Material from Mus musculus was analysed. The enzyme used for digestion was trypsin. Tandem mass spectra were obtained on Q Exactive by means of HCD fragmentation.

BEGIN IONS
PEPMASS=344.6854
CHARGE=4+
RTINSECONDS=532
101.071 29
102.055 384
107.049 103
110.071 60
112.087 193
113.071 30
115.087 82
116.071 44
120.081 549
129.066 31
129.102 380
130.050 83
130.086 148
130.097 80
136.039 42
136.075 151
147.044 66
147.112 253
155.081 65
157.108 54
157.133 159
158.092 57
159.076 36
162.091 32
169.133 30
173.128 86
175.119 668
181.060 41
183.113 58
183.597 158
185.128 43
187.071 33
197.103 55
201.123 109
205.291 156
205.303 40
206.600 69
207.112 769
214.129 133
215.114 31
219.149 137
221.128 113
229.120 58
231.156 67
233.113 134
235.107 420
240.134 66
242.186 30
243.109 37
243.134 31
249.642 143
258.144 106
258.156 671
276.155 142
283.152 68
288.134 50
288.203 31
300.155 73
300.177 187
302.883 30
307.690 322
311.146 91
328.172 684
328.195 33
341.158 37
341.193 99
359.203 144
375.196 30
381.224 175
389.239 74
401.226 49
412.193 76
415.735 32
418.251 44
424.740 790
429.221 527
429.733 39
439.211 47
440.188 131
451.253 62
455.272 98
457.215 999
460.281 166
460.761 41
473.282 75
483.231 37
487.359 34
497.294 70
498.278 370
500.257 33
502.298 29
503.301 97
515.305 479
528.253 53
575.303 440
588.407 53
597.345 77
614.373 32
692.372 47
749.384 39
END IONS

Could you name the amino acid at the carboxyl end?
R = arginine.

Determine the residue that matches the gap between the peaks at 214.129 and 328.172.
The spacing of 114.043 matches asparagine (N), whose residue mass is 114.043.

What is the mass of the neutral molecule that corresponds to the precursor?
The expression (m/z − 1.00728) × 4 evaluates to 1374.712 Da.

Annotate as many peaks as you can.
- y1 +R, 175.119
- y3 +SR, 418.251
- y4 +P, 515.305
- y4^2, 258.156
- y5 +V, 614.373
- y5^2, 307.690
- y6^2 +F, 381.224
- y7^2 +S, 424.740
- b2 +RG, 214.129
- b3 +N, 328.172
- b4 +E, 457.215
- b5 +A, 528.253
- y1-H2O, 157.108
- y1-NH3, 158.092
- y3-NH3, 401.226
- y4-H2O, 497.294
- y4-NH3, 498.278
- y4-NH3^2, 249.642
- y5-NH3, 597.345
- y7-H2O^2, 415.735
- y8-H2O^2, 451.253
- b2-NH3, 197.103
- b3-NH3, 311.146
- b4-NH3, 440.188
- a3, 300.177
- a4, 429.221
- a5, 500.257
- int. AS, 159.076
- int. SF-CO, 207.112
- int. SF, 235.107
- int. PSR, 341.193
- Imm-E, 102.055
- Imm-R-NH3, 112.087
- Imm-F, 120.081

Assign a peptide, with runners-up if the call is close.
1. RGNEASFVPSRR | 99%

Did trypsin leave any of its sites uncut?
Missed cleavages: 2; C-terminal to R1 and R11.

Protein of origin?
Myosin-11 (Myh11, O08638), residues 1930 to 1941.

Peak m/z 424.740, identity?
The peak at m/z 424.740 belongs to y7^2, i.e. the last 7 residues (SFVPSRR), charge 2+.